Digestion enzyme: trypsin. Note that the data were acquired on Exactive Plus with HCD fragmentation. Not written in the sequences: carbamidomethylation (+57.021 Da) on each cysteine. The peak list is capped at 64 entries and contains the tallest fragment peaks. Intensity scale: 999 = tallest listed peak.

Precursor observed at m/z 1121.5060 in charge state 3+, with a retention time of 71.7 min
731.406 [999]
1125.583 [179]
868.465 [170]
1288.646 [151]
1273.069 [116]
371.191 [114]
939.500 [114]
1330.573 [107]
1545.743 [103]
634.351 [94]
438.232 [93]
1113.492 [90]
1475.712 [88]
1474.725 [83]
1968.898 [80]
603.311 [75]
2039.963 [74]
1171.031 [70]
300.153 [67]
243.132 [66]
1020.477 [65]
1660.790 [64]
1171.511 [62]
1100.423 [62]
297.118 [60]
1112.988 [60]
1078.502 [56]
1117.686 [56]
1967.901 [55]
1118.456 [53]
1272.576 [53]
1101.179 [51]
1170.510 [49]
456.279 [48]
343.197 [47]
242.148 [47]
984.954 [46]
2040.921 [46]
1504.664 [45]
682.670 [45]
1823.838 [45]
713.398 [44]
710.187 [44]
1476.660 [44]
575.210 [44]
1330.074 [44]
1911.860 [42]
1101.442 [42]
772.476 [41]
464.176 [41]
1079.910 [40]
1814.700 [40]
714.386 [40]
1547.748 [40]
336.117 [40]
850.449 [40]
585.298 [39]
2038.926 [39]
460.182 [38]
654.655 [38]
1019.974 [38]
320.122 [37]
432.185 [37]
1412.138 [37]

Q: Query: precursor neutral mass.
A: Multiplying (m/z − 1.00728) by 3 gives a neutral mass of 3361.496 Da.

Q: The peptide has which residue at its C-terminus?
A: That is lysine (K).

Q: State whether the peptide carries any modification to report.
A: None to report.

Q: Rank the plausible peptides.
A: ILEGAGYDGFDADAGSYDAWYWAHPPVYQK
Estimated probability: 0.99

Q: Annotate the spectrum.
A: 438.232 is y3; 634.351 is y5; 731.406 is y6; 868.465 is y7; 939.500 is y8; 1125.583 is y9; 1288.646 is y10; 1474.725 is y11; 1545.743 is y12; 1660.790 is y13; 1823.838 is y14; 1967.901 is y16; 2038.926 is y17; 1019.974 is y17^2; 1112.988 is y19^2; 1170.510 is y20^2; 1272.576 is y22^2; 1330.074 is y23^2; 714.386 is y6-17; 243.132 is internal LE; 300.153 is internal LEG; 320.122 is internal DGF; 336.117 is internal GYD; 371.191 is internal LEGA; 585.298 is internal PPVYQ; 1020.477 is y17^2 isotope; 1113.492 is y19^2 isotope; 1273.069 is y22^2 isotope; 1330.573 is y23^2 isotope; 1968.898 is y16 isotope

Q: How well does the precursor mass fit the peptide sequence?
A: We calculate m/z 1121.5070, so the error is -0.9 ppm.